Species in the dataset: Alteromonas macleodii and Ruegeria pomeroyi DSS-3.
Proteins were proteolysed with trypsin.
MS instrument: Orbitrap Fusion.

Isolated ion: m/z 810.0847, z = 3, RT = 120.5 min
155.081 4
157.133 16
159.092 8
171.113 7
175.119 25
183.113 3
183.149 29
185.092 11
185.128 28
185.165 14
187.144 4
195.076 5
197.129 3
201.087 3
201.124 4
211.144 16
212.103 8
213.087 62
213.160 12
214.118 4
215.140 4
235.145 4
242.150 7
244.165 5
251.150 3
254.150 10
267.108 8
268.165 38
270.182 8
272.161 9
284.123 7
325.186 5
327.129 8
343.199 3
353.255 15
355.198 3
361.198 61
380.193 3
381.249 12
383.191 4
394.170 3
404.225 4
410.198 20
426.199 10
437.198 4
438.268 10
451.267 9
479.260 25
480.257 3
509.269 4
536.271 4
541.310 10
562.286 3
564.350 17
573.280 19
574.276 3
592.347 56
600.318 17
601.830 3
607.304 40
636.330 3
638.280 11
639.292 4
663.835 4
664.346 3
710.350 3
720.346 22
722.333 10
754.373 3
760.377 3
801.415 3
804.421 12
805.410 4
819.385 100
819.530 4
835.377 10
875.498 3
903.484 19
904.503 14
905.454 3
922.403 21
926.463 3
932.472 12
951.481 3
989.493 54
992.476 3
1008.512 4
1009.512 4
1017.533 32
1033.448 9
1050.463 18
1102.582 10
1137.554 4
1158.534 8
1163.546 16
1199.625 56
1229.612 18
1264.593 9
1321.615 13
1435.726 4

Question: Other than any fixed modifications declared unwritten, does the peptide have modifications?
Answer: No reportable modification.

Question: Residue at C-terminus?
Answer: That is arginine (R).

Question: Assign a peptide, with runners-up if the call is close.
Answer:
1) LVEHLPDVNPDPLGLPDAVMMR: 99%

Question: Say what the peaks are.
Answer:
171.113	int LG
175.119	y(1)
183.149	int LP-CO
185.092	int PD-CO
185.165	a(2)
211.144	int LP
212.103	int NP
213.087	int PD
213.160	b(2)
214.118	int VN
251.150	int HL
267.108	int EH
268.165	int PLG
284.123	int PDA
327.129	int NPD
380.193	int EHL
381.249	int PLGL
383.191	int DPLG
410.198	y(7)++
426.199	int PDVN
437.198	y(3)
451.267	a(4)
479.260	b(4)
509.269	b(9)++
536.271	y(4)
564.350	a(5)
592.347	b(5)
600.318	y(11)++
607.304	y(5)
638.280	int PDVNPD
663.835	b(12)++
722.333	y(6)
754.373	y(14)-H2O++
804.421	b(7)
819.385	y(7)
875.498	a(8)
903.484	b(8)
932.472	y(8)
989.493	y(9)
1017.533	b(9)
1102.582	y(10)
1199.625	y(11)
1229.612	b(11)

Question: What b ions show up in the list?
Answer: b2, b4, b5, b7, b8, b9, b11 and b12.

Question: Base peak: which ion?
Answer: m/z 819.385 is labelled y(7), which refers to the last 7 residues (PDAVMMR), charge 1+.

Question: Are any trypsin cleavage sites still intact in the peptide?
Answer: No site was missed.

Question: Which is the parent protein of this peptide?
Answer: Anthranilate synthase component 1 (trpE, Q5LRI2, Ruegeria pomeroyi), residues 137 to 158.